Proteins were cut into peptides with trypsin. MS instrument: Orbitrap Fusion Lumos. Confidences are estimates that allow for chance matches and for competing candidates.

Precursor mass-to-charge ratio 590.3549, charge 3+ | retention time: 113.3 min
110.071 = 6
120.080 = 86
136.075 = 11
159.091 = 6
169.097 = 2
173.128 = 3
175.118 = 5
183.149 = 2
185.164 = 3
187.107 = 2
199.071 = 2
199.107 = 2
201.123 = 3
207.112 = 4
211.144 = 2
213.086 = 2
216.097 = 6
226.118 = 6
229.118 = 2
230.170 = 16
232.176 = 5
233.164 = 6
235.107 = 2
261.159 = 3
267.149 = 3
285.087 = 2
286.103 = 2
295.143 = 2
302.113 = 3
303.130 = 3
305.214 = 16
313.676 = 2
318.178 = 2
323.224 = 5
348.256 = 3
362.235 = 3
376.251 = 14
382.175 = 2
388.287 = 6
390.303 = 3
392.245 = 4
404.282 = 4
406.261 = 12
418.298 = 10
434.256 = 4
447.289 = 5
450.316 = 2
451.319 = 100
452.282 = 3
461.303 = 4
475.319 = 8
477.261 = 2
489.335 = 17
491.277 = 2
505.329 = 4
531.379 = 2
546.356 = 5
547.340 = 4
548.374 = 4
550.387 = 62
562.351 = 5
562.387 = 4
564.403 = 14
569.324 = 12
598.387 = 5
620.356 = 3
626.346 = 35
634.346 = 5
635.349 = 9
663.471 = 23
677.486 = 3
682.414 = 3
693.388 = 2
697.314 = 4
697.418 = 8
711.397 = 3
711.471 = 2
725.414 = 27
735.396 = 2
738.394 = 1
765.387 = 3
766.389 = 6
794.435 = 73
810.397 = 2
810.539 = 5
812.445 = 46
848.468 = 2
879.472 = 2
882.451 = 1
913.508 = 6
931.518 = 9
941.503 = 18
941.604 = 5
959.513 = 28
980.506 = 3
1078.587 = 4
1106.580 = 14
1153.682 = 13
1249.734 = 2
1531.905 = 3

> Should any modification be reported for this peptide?
Yes, list a TMTpro tag on the N-terminus and a TMTpro tag on K10.

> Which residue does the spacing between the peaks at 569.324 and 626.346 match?
gap=57.022; residue=glycine (G); residue mass=57.021

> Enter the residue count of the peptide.
Peptide length = 10 residues.

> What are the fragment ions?
451.319 -> y1 | 550.387 -> y2 | 663.471 -> y3 | 810.539 -> y4 | 406.261 -> b1 | 569.324 -> b2 | 626.346 -> b3 | 725.414 -> b4 | 812.445 -> b5 | 959.513 -> b6 | 1106.580 -> b7 | 794.435 -> b5-H2O | 941.503 -> b6-H2O | 697.418 -> a4 | 931.518 -> a6 | 1078.587 -> a7 | 169.097 -> int VS-H2O | 187.107 -> int VS | 207.112 -> int SF-CO | 233.164 -> int FL-CO | 235.107 -> int SF | 261.159 -> int FL | 267.149 -> int FF-CO | 295.143 -> int FF | 382.175 -> int SFF | 120.080 -> F immonium | 136.075 -> Y immonium | 305.214 -> tag ion

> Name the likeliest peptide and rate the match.
(+304.21)-TYGVSFFLVK(+304.21) (99%)